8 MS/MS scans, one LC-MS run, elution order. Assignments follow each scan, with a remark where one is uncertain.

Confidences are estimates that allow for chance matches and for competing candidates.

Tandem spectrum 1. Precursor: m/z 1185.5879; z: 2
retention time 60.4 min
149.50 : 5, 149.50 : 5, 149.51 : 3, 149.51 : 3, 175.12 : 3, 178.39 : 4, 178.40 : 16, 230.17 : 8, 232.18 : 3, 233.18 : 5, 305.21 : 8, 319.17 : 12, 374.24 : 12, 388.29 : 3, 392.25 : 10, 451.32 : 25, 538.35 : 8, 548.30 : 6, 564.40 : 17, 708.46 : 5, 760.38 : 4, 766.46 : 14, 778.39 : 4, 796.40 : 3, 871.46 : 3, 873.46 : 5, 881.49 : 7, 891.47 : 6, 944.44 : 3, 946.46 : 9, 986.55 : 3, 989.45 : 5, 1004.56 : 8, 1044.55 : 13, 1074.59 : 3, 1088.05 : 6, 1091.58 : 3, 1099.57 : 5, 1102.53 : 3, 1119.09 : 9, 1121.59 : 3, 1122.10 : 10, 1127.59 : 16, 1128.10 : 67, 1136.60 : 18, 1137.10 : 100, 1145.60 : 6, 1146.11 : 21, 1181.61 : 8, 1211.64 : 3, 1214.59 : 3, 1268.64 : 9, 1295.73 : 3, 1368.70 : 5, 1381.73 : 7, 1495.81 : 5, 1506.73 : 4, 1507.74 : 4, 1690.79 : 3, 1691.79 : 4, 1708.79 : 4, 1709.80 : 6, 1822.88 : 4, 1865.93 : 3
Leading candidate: (+304.21)-SSS(+79.97)TELLSHYDSDIK(+304.21) [0.55]; (+304.21)-SS(+79.97)STELLSHYDSDIK(+304.21) [0.20]; (+304.21)-SSST(+79.97)ELLSHYDSDIK(+304.21) [0.15]; (+304.21)-S(+79.97)SSTELLSHYDSDIK(+304.21) [0.10]
Annotation under the best match: 451.32 (y1) | 1136.60 (p-H3PO4 2+) | 564.40 (y2) | 766.46 (y4) | 1044.55 (y6) | 392.25 (b1) | 1268.64 (y8) | 946.46 (y13 2+) | 305.21 (tag ion) | 1004.56 (b7-H3PO4) | 1181.61 (y7) | 1381.73 (y9) | 881.49 (y5) | 548.30 (b3-H3PO4) | 891.47 (b6-H3PO4) | 1709.80 (b13-H3PO4 isotope) | 989.45 (b6) | 1708.79 (b13-H3PO4) | 778.39 (b5-H3PO4) | 1507.74 (b11-H3PO4 isotope) | 1506.73 (b11-H3PO4) | 1091.58 (b8-H3PO4) | 1102.53 (b7)

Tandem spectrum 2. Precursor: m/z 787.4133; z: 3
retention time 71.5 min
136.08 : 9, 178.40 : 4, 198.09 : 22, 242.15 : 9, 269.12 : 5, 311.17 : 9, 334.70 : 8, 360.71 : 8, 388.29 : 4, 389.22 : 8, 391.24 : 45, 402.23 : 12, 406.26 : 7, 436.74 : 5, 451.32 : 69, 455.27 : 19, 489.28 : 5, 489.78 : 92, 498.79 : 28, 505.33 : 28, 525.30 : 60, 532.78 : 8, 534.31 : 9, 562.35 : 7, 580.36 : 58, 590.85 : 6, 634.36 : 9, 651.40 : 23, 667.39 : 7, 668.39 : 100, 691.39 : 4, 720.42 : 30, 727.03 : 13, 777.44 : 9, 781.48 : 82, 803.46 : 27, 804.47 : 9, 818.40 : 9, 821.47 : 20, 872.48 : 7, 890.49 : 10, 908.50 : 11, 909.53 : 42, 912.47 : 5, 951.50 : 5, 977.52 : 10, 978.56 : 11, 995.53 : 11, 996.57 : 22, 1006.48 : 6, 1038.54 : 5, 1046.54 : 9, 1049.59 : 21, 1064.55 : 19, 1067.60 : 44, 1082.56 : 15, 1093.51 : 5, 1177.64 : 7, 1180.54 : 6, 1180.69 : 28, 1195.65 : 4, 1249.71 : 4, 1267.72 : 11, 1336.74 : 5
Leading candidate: (+304.21)-TVYLQSALSSSTS(+79.97)AEK(+304.21) [0.99]
Annotation: 668.39 (b3) | 781.48 (b4) | 451.32 (y1) | 580.36 (y2) | 1067.60 (b7) | 909.53 (b5) | 720.42 (y4-H3PO4) | 505.33 (b2) | 1180.69 (b8) | 651.40 (y3) | 996.57 (b6) | 1049.59 (b7-H2O) | 821.47 (y5-H3PO4) | 1082.56 (y8-H3PO4) | 995.53 (y7-H3PO4) | 978.56 (b6-H2O) | 1267.72 (b9) | 908.50 (y6-H3PO4) | 136.08 (immonium Y) | 818.40 (y4) | 242.15 (internal-LQ) | 360.71 (y4-H3PO4 2+) | 406.26 (b1) | 562.35 (y2-H2O) | 1180.54 (y8) | 1006.48 (y6) | 1093.51 (y7) | 1336.74 (b10-H2O) | 1195.65 (y9-H3PO4) | 1249.71 (b9-H2O)

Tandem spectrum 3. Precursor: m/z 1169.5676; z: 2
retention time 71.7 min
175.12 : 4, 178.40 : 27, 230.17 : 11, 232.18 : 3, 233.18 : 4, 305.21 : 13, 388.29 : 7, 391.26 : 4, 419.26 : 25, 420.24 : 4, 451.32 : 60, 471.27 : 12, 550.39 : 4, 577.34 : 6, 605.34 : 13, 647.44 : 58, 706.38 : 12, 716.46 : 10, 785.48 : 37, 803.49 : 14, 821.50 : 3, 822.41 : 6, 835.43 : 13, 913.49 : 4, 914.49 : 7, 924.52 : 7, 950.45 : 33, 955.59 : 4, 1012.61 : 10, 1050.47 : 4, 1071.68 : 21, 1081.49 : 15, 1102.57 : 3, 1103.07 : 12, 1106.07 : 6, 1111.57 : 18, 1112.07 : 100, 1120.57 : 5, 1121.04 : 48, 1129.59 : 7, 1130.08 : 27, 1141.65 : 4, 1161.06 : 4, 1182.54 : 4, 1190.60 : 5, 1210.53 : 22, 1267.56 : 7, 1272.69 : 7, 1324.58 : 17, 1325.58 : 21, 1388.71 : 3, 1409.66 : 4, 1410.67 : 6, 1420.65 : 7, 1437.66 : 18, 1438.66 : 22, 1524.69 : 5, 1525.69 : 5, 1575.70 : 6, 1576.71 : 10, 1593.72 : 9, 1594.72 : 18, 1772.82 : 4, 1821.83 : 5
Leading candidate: (+304.21)-NWTEDMEGGISS(+79.97)PVK(+304.21) [0.99]
Annotation: 451.32 (y1) | 647.44 (y3) | 950.45 (b5) | 419.26 (b1) | 1438.66 (b10 isotope) | 1210.53 (b7) | 1325.58 (b9 isotope) | 1111.57 (y8-NH3) | 1437.66 (b10) | 1324.58 (b9) | 1081.49 (b6) | 803.49 (y5-H3PO4) | 835.43 (b4) | 605.34 (b2) | 305.21 (tag ion) | 706.38 (b3) | 716.46 (y4-H3PO4) | 1593.72 (b12-H3PO4) | 1267.56 (b8) | 577.34 (a2) | 1410.67 (a10 isotope) | 1120.57 (p-H3PO4 2+) | 1525.69 (b11 isotope) | 1524.69 (b11) | 550.39 (y2) | 1182.54 (a7) | 1409.66 (a10) | 391.26 (a1) | 1161.06 (p-NH3 2+)

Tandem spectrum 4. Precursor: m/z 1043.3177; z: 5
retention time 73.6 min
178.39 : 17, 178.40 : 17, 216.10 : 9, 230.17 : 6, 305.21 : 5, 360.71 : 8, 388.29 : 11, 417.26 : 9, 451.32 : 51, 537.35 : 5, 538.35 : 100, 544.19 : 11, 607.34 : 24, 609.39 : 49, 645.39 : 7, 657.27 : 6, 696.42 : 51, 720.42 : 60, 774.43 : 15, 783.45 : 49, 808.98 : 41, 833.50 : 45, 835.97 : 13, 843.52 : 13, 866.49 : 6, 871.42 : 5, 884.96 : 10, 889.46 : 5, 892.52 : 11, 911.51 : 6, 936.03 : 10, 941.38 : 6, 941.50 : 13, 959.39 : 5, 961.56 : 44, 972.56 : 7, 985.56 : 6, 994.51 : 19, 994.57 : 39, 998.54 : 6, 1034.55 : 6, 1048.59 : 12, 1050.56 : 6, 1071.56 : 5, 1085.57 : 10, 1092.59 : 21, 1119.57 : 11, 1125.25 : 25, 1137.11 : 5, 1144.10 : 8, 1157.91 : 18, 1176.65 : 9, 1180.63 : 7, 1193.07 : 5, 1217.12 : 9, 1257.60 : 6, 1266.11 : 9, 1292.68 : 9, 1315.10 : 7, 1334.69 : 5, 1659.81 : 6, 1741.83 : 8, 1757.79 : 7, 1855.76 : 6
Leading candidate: (+304.21)-SGSALLQSQS(+79.97)S(+79.97)TEDPK(+304.21)DEPAELK(+304.21)PDSEDLSSQSSASK(+304.21) [0.55]; (+304.21)-SGSALLQSQSS(+79.97)T(+79.97)EDPK(+304.21)DEPAELK(+304.21)PDSEDLSSQSSASK(+304.21) [0.25]; (+304.21)-SGSALLQSQS(+79.97)ST(+79.97)EDPK(+304.21)DEPAELK(+304.21)PDSEDLSSQSSASK(+304.21) [0.20]
Annotation under the best match: 538.35 (y2) | 720.42 (b5) | 451.32 (y1) | 696.42 (y4) | 783.45 (y5) | 609.39 (y3) | 833.50 (b6) | 961.56 (b7) | 607.34 (b4) | 1157.91 (b23 3+) | 774.43 (internal-EDPK(+304.21)) | 843.52 (internal-PAELK(+304.21)) | 1048.59 (b8) | 544.19 (internal-PDSED) | 1085.57 (y8) | 1266.11 (b18-H3PO4 2+) | 1176.65 (b9) | 216.10 (internal-QS) | 1292.68 (y19 2+) | 1741.83 (y14) | 645.39 (internal-DPK(+304.21)) | 1757.79 (b14-H3PO4) | 1315.10 (b18 2+) | 1855.76 (b14) | 998.54 (y7) | 657.27 (internal-PDSEDL) | 911.51 (y6) | 1257.60 (b26 3+) | 305.21 (tag ion) | 871.42 (y14 2+) | 1193.07 (b16 2+)

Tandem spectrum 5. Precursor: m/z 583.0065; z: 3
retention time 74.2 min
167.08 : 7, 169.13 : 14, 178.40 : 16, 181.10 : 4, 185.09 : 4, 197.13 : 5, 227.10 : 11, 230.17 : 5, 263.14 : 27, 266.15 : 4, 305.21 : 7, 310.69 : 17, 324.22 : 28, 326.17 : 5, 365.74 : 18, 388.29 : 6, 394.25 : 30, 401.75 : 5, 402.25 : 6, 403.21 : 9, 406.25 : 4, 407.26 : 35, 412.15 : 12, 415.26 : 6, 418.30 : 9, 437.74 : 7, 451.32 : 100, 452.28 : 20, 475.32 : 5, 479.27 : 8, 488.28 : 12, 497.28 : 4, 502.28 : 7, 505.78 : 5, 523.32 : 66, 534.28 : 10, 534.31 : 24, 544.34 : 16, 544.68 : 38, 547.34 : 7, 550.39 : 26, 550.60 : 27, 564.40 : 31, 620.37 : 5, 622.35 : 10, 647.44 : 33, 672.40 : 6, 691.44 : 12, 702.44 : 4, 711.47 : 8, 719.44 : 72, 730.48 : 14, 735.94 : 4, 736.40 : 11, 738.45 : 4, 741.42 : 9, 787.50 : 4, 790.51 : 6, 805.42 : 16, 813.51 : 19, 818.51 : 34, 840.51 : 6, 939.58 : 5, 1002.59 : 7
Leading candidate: (+304.21)-FAPVVTT(+79.97)PVK(+304.21) [0.95]
Annotation: 451.32 (y1) | 719.44 (b4) | 523.32 (b2) | 818.51 (b5) | 647.44 (y3) | 324.22 (y3 2+) | 550.39 (y2) | 452.28 (b1) | 365.74 (y4-H3PO4 2+) | 169.13 (internal-PV-CO) | 730.48 (y4-H3PO4) | 691.44 (a4) | 305.21 (tag ion) | 1002.59 (b7-H3PO4) | 790.51 (a5) | 620.37 (b3) | 197.13 (internal-PV) | 505.78 (y6-H2O 2+)

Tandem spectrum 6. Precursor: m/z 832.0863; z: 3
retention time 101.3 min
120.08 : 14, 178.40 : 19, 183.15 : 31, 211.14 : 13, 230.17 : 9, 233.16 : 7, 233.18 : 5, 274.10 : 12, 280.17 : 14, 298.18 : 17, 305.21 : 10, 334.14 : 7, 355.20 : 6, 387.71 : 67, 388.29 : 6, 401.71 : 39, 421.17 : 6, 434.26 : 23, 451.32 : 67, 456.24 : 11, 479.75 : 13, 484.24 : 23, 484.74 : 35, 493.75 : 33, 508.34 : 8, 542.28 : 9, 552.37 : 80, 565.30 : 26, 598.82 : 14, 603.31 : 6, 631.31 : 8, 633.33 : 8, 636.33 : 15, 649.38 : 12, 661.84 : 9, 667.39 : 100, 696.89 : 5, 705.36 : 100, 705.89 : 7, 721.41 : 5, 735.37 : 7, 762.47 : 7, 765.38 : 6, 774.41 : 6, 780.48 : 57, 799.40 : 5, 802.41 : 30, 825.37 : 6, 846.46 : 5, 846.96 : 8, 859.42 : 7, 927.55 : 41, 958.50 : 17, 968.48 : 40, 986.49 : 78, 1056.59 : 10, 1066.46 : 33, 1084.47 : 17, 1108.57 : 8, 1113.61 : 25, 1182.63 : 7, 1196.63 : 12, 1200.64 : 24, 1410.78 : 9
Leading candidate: (+304.21)-EMAS(+79.97)PPSPLSGEFLDTK(+304.21) [0.99]
Annotation: 667.39 (y3) | 705.36 (b4-H3PO4) | 552.37 (y2) | 986.49 (b7-H3PO4) | 451.32 (y1) | 780.48 (y4) | 927.55 (y5) | 1066.46 (b7-H2O) | 183.15 (internal-PL-CO) | 802.41 (b5-H3PO4) | 565.30 (b2) | 1113.61 (y7) | 1200.64 (y8) | 434.26 (b1) | 484.24 (internal-PLSGE) | 298.18 (internal-SPL) | 1084.47 (b7) | 636.33 (b3) | 120.08 (immonium F) | 280.17 (internal-SPL-H2O) | 211.14 (internal-PL) | 649.38 (y3-H2O) | 1196.63 (b9-H3PO4) | 274.10 (internal-SGE) | 1056.59 (y6) | 305.21 (tag ion) | 1410.78 (y10) | 631.31 (internal-PLSGEF) | 846.96 (y13 2+ isotope) | 705.89 (y10 2+) | 762.47 (y4-H2O) | 334.14 (internal-GEF) | 1182.63 (y8-H2O) | 421.17 (internal-SGEF) | 355.20 (internal-PLSG) | 846.46 (y13 2+) | 696.89 (y10-H2O 2+)

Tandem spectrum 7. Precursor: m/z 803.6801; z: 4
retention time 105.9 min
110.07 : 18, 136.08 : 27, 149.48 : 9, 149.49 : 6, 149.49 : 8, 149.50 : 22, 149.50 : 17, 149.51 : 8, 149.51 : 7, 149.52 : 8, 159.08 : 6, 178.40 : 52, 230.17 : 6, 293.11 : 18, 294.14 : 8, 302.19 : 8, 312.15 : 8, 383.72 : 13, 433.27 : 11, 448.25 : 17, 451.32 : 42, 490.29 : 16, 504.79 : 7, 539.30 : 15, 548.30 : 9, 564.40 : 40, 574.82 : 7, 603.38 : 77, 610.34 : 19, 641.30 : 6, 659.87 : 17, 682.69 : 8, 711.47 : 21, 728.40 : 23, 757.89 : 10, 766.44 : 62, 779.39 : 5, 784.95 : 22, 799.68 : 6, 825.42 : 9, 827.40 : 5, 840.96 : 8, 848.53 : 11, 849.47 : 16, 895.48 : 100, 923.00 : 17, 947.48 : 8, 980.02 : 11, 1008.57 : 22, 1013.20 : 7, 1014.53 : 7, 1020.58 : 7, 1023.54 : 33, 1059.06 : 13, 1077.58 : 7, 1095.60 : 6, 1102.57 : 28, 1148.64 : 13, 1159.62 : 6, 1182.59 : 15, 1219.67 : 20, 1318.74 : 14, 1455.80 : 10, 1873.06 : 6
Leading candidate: (+304.21)-QGLYELSASNFELHVAQGDHFIK(+304.21) [0.99]
Annotation: 895.48 (b5) | 603.38 (b3) | 766.44 (b4) | 451.32 (y1) | 564.40 (y2) | 1023.54 (y15 2+) | 1102.57 (y17 2+) | 136.08 (immonium Y) | 728.40 (y10 2+) | 784.95 (y11 2+) | 1008.57 (b6) | 711.47 (y3) | 1219.67 (y8) | 610.34 (y8 2+) | 110.07 (immonium H) | 293.11 (internal-YE) | 923.00 (y13 2+) | 659.87 (y9 2+) | 849.47 (y12 2+) | 490.29 (b2) | 1182.59 (b19 2+) | 1318.74 (y9) | 1059.06 (y16 2+) | 1148.64 (y7) | 433.27 (b1) | 848.53 (y4) | 980.02 (y14 2+) | 1455.80 (y10) | 947.48 (b14 2+) | 682.69 (y15 3+) | 1077.58 (b7-H2O) | 574.82 (y7 2+) | 1020.58 (y6) | 1014.53 (y15-H2O 2+) | 1095.60 (b7) | 159.08 (internal-SA)

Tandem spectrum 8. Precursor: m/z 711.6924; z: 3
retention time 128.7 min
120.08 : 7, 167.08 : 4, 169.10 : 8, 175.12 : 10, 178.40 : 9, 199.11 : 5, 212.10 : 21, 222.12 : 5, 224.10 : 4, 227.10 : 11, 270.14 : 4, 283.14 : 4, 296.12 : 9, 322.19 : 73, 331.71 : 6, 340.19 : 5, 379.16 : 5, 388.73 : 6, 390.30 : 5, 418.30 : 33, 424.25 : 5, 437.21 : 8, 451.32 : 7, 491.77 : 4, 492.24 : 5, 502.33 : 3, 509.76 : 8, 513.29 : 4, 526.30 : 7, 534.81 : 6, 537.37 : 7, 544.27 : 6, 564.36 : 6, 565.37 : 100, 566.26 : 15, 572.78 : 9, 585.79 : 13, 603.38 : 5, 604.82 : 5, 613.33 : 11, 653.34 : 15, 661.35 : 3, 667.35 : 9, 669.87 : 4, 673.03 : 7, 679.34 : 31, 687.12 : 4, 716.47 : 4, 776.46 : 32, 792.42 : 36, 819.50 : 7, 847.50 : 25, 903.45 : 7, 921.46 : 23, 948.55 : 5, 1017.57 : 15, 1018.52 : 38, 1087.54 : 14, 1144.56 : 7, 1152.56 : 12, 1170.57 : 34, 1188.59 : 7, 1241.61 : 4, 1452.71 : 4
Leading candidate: (+304.21)-LFPNATS(+79.97)PELLEDFR [0.99]
Annotation: 565.37 (b2) | 322.19 (y2) | 1018.52 (y8) | 792.42 (y6) | 418.30 (b1) | 776.46 (b4) | 679.34 (y5) | 847.50 (b5) | 921.46 (y7) | 212.10 (internal-PN) | 566.26 (y4) | 1017.57 (b7-H3PO4) | 1087.54 (y9-H3PO4) | 227.10 (internal-PE) | 175.12 (y1) | 437.21 (y3) | 509.76 (y8 2+) | 1188.59 (y10-H3PO4) | 903.45 (y7-H2O) | 819.50 (a5) | 120.08 (immonium F) | 537.37 (a2) | 544.27 (y9-H3PO4 2+) | 340.19 (internal-PEL) | 199.11 (internal-PE-CO) | 390.30 (a1) | 948.55 (b6) | 283.14 (internal-PNA)

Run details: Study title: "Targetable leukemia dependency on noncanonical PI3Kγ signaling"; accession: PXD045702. Taxonomy: Homo sapiens. Conditions of this sample: extract: phosphopeptide enrichment (Fe-NTA). Proteins were cut into peptides with trypsin. Run on Orbitrap Fusion Lumos, fragmented with HCD.